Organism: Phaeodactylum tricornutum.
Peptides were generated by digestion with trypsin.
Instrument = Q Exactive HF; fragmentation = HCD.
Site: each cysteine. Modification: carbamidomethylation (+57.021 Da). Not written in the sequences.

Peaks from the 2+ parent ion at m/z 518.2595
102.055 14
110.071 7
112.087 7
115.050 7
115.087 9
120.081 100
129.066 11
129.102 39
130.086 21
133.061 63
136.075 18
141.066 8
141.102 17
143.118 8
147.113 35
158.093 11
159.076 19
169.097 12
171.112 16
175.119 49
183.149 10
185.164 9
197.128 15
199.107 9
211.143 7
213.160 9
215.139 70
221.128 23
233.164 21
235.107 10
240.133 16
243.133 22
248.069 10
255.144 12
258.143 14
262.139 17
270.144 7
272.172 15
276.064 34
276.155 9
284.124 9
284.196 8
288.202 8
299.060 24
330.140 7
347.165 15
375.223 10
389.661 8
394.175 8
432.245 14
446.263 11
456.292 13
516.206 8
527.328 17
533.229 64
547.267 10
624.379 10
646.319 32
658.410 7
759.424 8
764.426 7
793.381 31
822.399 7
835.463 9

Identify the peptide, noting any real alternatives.
- EIFIGEGDR, 99%

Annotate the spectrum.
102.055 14 a1
110.071 7 ?
112.087 7 imm R-NH3
115.050 7 ?
115.087 9 ?
120.081 100 imm F
129.066 11 ?
129.102 39 ?
130.086 21 ?
133.061 63 ?
136.075 18 ?
141.066 8 ?
141.102 17 ?
143.118 8 ?
147.113 35 ?
158.093 11 y1-NH3
159.076 19 ?
169.097 12 ?
171.112 16 ?
175.119 49 y1
183.149 10 ?
185.164 9 ?
197.128 15 ?
199.107 9 ?
211.143 7 ?
213.160 9 ?
215.139 70 a2
221.128 23 ?
233.164 21 ?
235.107 10 ?
240.133 16 ?
243.133 22 b2
248.069 10 ?
255.144 12 ?
258.143 14 ?
262.139 17 ?
270.144 7 ?
272.172 15 ?
276.064 34 ?
276.155 9 ?
284.124 9 ?
284.196 8 ?
288.202 8 ?
299.060 24 ?
330.140 7 y3-NH3
347.165 15 y3
375.223 10 ?
389.661 8 ?
394.175 8 ?
432.245 14 ?
446.263 11 ?
456.292 13 ?
516.206 8 y5-NH3
527.328 17 ?
533.229 64 y5
547.267 10 ?
624.379 10 ?
646.319 32 y6
658.410 7 ?
759.424 8 ?
764.426 7 ?
793.381 31 y7
822.399 7 ?
835.463 9 ?

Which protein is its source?
Uncharacterized protein (PTTT1_LOCUS16655, A0A8J9X2E5), residues 6 to 14.

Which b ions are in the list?
b2.

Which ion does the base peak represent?
The ion imm F accounts for m/z 120.081: the immonium ion of phenylalanine.